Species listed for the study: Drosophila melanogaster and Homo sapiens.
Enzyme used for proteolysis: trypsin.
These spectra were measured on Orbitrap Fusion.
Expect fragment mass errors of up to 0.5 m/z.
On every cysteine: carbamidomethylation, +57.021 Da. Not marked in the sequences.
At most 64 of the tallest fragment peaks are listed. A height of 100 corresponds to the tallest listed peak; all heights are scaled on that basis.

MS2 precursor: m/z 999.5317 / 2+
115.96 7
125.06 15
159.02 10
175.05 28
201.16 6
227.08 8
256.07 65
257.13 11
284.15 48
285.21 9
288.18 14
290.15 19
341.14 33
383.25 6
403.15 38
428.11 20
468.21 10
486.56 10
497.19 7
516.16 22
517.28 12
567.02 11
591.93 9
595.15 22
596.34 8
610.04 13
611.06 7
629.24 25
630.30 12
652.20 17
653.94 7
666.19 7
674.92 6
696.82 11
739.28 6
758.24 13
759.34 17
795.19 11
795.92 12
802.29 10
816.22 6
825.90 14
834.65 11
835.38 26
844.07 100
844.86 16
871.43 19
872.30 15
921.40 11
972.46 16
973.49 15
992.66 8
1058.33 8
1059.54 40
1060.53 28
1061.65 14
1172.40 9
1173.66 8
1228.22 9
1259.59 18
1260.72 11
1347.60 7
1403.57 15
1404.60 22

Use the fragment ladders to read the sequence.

Precursor m/z 999.5317, charge 2+, neutral mass 1997.049 Da.

From a start of water plus a proton (19.018), the y ions read from the C-terminal end:
y1 175.05: +156.03 = R
y2 290.15: +115.10 = D
y3 403.15: +113.00 = L/I
y4 516.16: +113.01 = L/I
y5 629.24: +113.08 = L/I
y6 758.24: +129.00 = E
y7 871.43: +113.19 = L/I
y8 972.46: +101.03 = T
y9 1059.54: +87.08 = S
y11 1259.59: +200.05 = a gap that may be A + E, or L/I + S, or T + V (this step gives no order)
y13 1403.57: +143.98 = a gap that may be G + S (this step gives no order)
From the final y ion to the full peptide (MH+): 594.49 = a gap that this step does not resolve

For the b series, read from the N-terminus and start from a proton (1.007):
b? 595.15: +594.14 = a gap that this step does not resolve
b? 652.20: +57.05 = G
b? 739.28: +87.08 = S

Putting the steps together: [594.14]GS[200.05]STLELLLDR. This is not a full sequence. Any L could be I.

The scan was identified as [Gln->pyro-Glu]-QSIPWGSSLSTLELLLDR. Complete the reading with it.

594.14: [Gln->pyro-Glu]-QSIPW, 594.280 by calculation
200.05: SL, 200.116 by calculation
Peptide mass: 1997.047 Da (calculated).

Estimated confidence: 0.99
Annotated peaks:
y1 175.05
y2 290.15
y3 403.15
y4 516.16
y5 629.24
y6 758.24
y7 871.43
y8 972.46
y9 1059.54
y11 1259.59
y13 1403.57
y15^2 844.07
b5 595.15
b6 652.20
b7 739.28
b9-H2O 921.40
a3 284.15
imm W 159.02
b5 iso1 596.34
y9 iso1 1060.53
y11 iso1 1260.72